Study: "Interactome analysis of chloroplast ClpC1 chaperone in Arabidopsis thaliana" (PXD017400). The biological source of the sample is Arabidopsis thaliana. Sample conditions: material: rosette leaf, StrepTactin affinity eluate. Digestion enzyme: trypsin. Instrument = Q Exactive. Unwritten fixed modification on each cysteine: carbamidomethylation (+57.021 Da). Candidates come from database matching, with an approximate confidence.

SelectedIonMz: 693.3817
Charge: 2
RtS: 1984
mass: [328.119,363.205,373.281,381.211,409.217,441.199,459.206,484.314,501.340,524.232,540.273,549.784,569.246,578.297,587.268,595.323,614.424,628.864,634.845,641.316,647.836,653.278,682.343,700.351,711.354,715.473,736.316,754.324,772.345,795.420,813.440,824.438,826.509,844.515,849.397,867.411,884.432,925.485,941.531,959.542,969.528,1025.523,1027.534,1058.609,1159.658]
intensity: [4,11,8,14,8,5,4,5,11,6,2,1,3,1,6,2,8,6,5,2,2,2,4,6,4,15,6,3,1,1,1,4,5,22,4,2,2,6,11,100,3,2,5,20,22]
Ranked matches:
  EPTVDETIQILK: almost certain
PTMs: none | Molecular formula: C61H104N14O22 | Calculated mass: 1384.7450 Da | Precursor error: +2.8 ppm | Matched intensity: 68% | Bonds covered: 9 of 11 | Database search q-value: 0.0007 | Protein's organism: Arabidopsis thaliana | Residues the ladder does not order: I10-K12
Assignments: 373.281 is y3, 501.340 is y4, 614.424 is y5, 715.473 is y6, 844.515 is y7, 959.542 is y8, 1058.609 is y9, 1159.658 is y10, 628.864 is y11^2, 484.314 is y4-NH3, 826.509 is y7-H2O, 941.531 is y8-H2O, 524.232 is b5-H2O, 653.278 is b6-H2O, 754.324 is b7-H2O, 867.411 is b8-H2O, 459.206 is internal DETI